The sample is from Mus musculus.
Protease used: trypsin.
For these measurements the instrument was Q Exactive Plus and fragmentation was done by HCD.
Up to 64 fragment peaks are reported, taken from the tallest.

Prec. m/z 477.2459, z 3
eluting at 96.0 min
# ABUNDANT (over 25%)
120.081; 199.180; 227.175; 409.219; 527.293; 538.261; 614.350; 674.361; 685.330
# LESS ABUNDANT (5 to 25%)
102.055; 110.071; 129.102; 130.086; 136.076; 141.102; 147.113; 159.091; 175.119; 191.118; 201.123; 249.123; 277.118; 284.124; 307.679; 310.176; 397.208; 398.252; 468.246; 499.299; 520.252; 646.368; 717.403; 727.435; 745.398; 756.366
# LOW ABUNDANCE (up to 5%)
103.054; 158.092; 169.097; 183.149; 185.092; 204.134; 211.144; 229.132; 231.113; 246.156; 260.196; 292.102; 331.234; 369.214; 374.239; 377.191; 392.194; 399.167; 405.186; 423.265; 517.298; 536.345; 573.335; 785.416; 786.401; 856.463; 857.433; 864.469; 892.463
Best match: (cam)-RIAEFAFEYAR
Posterior probability: 60%
Other candidates: another sequence or form, probability 40%
Neutral mass: 1428.716 Da
Identified fragments:
mz,ion
102.055,Imm-E
120.081,Imm-F
136.076,Imm-Y
158.092,y1-NH3
175.119,y1
191.118,b3-NH3++
229.132,y2-NH3
246.156,y2
249.123,int EF-CO
277.118,int EF
392.194,y3-NH3
398.252,b3
409.219,y3
499.299,a4
520.252,y4-H2O
527.293,b4
538.261,y4
646.368,a5
674.361,b5
685.330,y5
717.403,a6
745.398,b6
756.366,y6
864.469,a7
892.463,b7